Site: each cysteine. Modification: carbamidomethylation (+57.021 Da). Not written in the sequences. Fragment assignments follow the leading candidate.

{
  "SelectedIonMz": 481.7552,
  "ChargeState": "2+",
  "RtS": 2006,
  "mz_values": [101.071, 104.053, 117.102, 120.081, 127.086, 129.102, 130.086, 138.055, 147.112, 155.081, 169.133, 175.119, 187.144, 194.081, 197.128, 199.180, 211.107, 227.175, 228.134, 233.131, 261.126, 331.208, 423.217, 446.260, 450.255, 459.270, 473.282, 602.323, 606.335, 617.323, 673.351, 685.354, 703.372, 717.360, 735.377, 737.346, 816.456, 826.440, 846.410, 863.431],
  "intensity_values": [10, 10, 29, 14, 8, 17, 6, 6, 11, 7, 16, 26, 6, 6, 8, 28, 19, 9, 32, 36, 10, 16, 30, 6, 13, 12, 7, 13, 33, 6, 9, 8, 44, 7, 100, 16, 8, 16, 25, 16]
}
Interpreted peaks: 175.119 (y1) | 331.208 (y3) | 459.270 (y4) | 606.335 (y5) | 735.377 (y6) | 863.431 (y7) | 228.134 (b2) | 717.360 (y6-H2O) | 846.410 (y7-NH3) | 423.217 (y7-H2O++) | 211.107 (b2-NH3) | 101.071 (imm Q) | 120.081 (imm F)
Interpretation: VQEFQGVR [high, 99%]
Formula: C42H67N13O13; Mass error: -2.4 ppm; Matched intensity: 49%; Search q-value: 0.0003; Protein match: Cytochrome P450 (AXG93_4332s1080, A0A176W3V8); Residues: 150-157; Taxon: Marchantia polymorpha; Observed mass: 961.496 Da

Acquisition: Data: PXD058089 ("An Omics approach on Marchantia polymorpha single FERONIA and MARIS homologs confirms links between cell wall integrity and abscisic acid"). The sample was obtained from Marchantia polymorpha. Conditions of this sample: run type: fraction series; material: thallus with rhizoids; pooled conditions: Tak-1, Tak-2, Mpfer-1, Mpmri-1; extract: strong cation exchange fractionation; fraction: SCX fraction 6. For digestion, trypsin was used. Data were collected with HCD fragmentation on Q Exactive Plus.